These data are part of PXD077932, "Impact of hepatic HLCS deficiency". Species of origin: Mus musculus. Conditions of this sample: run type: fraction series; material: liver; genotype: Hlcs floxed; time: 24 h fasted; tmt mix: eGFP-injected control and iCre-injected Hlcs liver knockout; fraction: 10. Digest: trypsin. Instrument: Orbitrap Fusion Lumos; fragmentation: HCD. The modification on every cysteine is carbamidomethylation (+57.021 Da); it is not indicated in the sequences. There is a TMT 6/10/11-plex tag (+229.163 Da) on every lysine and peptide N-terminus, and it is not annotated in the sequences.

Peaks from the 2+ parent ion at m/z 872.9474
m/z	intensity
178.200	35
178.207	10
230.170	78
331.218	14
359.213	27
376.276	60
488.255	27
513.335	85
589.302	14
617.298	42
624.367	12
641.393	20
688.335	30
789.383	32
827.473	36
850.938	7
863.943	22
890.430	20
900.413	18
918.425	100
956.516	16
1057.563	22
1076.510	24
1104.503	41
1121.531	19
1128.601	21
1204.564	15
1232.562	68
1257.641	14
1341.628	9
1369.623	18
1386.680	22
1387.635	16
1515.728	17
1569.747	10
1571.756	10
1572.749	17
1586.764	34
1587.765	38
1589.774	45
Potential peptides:
  EEEATEWQHK (prob. 99%)
Calculated monoisotopic mass: 1743.8834 Da
Precursor mass error: -1.8 ppm
Share of listed intensity explained: 78%
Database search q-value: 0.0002
Taxon: Mus musculus
Precursor neutral mass: 1743.880 Da
Ion assignments:
178.200	35	?
178.207	10	?
230.170	78	whole tag
331.218	14	a1
359.213	27	b1
376.276	60	y1
488.255	27	b2
513.335	85	y2
589.302	14	a3
617.298	42	b3
624.367	12	y3-NH3
641.393	20	y3
688.335	30	b4
789.383	32	b5
827.473	36	y4
850.938	7	?
863.943	22	precursor-H2O^2
890.430	20	a6
900.413	18	b6-H2O
918.425	100	b6
956.516	16	y5
1057.563	22	y6
1076.510	24	a7
1104.503	41	b7
1121.531	19	?
1128.601	21	y7
1204.564	15	a8
1232.562	68	b8
1257.641	14	y8
1341.628	9	a9
1369.623	18	b9
1386.680	22	y9
1387.635	16	?
1515.728	17	?
1569.747	10	?
1571.756	10	?
1572.749	17	?
1586.764	34	?
1587.765	38	?
1589.774	45	?